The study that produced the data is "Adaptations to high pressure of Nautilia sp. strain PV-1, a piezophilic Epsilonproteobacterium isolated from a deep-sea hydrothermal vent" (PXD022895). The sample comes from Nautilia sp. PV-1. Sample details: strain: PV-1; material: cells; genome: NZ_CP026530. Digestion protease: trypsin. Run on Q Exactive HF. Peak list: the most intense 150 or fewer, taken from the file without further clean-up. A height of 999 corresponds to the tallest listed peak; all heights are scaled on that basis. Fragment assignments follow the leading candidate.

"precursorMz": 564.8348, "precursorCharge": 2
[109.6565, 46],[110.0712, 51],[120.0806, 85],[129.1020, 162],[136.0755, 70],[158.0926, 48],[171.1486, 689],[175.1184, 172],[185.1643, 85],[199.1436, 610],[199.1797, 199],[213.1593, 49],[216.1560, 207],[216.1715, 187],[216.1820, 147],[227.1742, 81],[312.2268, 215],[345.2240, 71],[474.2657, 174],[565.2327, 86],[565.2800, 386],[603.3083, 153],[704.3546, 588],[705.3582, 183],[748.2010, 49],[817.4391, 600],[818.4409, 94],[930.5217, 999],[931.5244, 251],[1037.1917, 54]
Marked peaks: y1 +R = 175.1184, y6 = 704.3546, y7 +I = 817.4391, b2 +LV = 213.1593, b3 +V = 312.2268, y1-NH3 = 158.0926, a2 = 185.1643, y6 isotope = 705.3582, y7 isotope = 818.4409
Top candidate: LVVIDDSIVR
Posterior probability: 90%
Bonds covered: 4 of 9; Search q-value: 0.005; Source protein: Amidophosphoribosyltransferase (purF, B9L6C7); Location: 342-351; Residues whose order the peaks leave open: L1-V2, D5-V9